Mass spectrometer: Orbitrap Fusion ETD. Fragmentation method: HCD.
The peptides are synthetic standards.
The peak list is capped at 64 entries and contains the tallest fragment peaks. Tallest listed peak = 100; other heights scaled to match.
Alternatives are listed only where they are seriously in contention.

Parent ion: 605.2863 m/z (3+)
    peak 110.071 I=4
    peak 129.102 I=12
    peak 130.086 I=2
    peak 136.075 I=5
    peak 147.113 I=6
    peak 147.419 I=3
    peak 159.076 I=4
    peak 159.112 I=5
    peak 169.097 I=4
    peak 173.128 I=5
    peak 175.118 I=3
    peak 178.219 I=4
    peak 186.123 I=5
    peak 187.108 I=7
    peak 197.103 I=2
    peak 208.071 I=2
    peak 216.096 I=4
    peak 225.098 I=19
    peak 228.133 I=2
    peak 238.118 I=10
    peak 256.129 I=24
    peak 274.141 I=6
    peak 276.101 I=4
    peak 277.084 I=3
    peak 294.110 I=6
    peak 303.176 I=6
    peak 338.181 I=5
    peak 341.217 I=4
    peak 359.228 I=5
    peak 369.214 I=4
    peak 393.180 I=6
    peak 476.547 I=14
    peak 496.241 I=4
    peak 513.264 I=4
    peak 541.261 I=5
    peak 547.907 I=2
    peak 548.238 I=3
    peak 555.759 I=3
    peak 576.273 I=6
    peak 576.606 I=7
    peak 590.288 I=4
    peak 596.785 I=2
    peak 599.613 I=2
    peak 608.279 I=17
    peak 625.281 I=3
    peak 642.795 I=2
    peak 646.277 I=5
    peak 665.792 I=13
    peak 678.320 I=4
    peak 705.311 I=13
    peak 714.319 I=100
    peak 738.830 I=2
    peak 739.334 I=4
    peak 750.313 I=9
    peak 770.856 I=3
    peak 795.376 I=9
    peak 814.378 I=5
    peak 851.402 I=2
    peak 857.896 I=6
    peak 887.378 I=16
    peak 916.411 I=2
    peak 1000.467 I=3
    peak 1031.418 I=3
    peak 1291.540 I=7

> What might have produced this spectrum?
{"VSSLPN(+0.98)SQIHC(+57.02)SAEQR": "fairly high, 95%"}

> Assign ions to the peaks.
imm H: 110.071
internal SA: 159.076
a2: 159.112
b2-H2O: 169.097
y1: 175.118
b2: 187.108
internal SQ: 216.096
b3-H2O: 256.129
b3: 274.141
y2: 303.176
b4-H2O: 369.214
internal PN(+0.98)SQI: 541.261
y9-H2O++: 555.759
y5: 590.288
prec-NH3+++: 599.613
y10++: 608.279
y11++: 665.792
internal PN(+0.98)SQIH: 678.320
y12-H2O++: 705.311
y12++: 714.319
y6: 750.313
y13++: 770.856
y15++: 857.896
y7: 887.378
y8: 1000.467

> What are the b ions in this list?
b2 and b3.